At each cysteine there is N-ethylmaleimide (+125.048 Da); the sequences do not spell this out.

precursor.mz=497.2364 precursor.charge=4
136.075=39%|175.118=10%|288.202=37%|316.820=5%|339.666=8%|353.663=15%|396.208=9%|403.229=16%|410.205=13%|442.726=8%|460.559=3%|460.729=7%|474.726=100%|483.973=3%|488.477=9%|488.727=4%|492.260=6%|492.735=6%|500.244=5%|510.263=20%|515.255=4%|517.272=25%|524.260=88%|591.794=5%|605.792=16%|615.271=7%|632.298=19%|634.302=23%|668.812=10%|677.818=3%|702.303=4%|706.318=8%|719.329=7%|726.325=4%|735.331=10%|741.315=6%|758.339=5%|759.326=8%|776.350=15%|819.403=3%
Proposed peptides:
1) RHM(+15.99)QHIEVYGSDNDLR [confident]
Molecular formula: C82H128N28O28S; Theoretical neutral mass: 1984.9174 Da; Precursor error: -0.4 ppm; Share of listed intensity explained: 85%; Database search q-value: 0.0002
Annotated peaks: immonium Y at 136.075 | y1 at 175.118 | y2 at 288.202 | b7+++ at 316.820 | b5++ at 353.663 | y3 at 403.229 | b6++ at 410.205 | b7++ at 474.726 | precursor-H2O++++ at 492.735 | y4-NH3 at 500.244 | b8-H2O++ at 515.255 | y4 at 517.272 | b8++ at 524.260 | b9++ at 605.792 | y5-NH3 at 615.271 | y5 at 632.298 | b10++ at 634.302 | b11-H2O++ at 668.812 | b11++ at 677.818 | y6-NH3 at 702.303 | b5 at 706.318 | y6 at 719.329 | b12-H2O++ at 726.325 | b12++ at 735.331 | y7-H2O at 758.339 | y7-NH3 at 759.326 | y7 at 776.350 | b6 at 819.403

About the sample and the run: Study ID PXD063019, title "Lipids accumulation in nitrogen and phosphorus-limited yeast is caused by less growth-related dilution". The study's record names Yarrowia lipolytica and Rhodotorula toruloides. Experimental condition: strain: IFO0880; material: cells; method: label-free data-dependent acquisition, Orbitrap Fusion Lumos. Proteins were proteolysed with trypsin. Frag. method: HCD.